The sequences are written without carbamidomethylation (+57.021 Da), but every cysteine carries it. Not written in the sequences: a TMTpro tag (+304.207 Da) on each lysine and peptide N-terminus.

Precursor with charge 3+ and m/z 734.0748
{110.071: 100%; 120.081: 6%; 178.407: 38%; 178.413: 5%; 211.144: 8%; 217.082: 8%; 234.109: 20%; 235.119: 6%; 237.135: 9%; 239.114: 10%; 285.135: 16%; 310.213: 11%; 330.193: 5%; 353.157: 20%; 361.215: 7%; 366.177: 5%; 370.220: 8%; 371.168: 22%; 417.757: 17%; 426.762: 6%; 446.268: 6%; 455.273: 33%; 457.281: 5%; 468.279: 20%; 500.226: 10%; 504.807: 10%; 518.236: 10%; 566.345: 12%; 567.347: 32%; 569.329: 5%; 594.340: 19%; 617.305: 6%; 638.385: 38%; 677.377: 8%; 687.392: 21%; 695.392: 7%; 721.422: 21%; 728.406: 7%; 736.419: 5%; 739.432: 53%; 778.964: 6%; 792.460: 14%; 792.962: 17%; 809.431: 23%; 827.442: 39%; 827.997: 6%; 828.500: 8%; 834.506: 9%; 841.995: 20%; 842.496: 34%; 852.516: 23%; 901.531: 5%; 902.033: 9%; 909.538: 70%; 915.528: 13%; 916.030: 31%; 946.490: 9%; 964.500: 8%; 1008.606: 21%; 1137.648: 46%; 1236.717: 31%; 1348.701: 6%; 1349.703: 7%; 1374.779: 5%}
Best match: YVATLGVEVHPLVFHTN
Match probability: 99%
Modifications: only the fixed ones
Calculated monoisotopic mass: 2199.2013 Da
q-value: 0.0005
Source protein: GTP-binding nuclear protein Ran (RAN, P62826)
Residues: 39-55
Neutral mass: 2199.203 Da
Termini: one end was not made by the enzyme
Ion assignments: 110.071 imm(H) | 120.081 imm(F) | 211.144 int(PL) | 217.082 y2-NH3 | 234.109 y2 | 235.119 int(HP) | 237.135 int(VH) | 239.114 int(HT) | 285.135 int(FH) | 310.213 int(PLV) | 353.157 y3-H2O | 366.177 int(EVH) | 371.168 y3 | 457.281 int(PLVF) | 468.279 b1 | 500.226 y4-H2O | 518.236 y4 | 567.347 b2 | 594.340 int(PLVFH) | 617.305 y5 | 638.385 b3 | 687.392 b10++ | 695.392 int(PLVFHT) | 721.422 b4-H2O | 728.406 prec-NH3+++ | 739.432 b4 | 792.460 b12++ | 792.962 b12++ 13C | 809.431 y7-H2O | 827.442 y7 | 834.506 b5-H2O | 841.995 b13++ | 842.496 b13++ 13C | 852.516 b5 | 909.538 b6 | 915.528 b14++ | 946.490 y8-H2O | 964.500 y8 | 1008.606 b7 | 1137.648 b8 | 1236.717 b9 | 1348.701 y12 | 1349.703 y12 13C

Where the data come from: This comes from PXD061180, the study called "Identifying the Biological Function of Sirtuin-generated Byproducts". The specimen is from Homo sapiens. Recorded for this sample: strain: HCT116; material: cell lysate; extract: soluble fraction after 48-58 °C heat gradient; multiplexed treatments: water control, O-acetyl-ADP-ribose, ADP-ribose, nicotinamide, NAD, AMP (1 mM each). Enzymatic digestion was performed using trypsin. Setup: Orbitrap Fusion Lumos, HCD.